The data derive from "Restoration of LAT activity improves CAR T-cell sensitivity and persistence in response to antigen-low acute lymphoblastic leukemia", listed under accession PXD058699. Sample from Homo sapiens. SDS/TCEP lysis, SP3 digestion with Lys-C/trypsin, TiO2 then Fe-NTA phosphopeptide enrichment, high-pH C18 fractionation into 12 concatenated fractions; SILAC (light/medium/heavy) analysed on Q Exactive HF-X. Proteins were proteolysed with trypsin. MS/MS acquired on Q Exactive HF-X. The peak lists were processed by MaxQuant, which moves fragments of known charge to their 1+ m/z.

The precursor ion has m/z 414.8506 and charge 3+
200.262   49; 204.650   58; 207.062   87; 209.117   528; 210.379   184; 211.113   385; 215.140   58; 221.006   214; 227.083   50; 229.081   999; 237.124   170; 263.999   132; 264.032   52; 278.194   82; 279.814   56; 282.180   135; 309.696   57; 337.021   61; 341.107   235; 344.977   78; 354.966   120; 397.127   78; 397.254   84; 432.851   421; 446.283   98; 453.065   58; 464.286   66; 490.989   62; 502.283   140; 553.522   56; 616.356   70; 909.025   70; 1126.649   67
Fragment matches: -
Likeliest peptide: not identified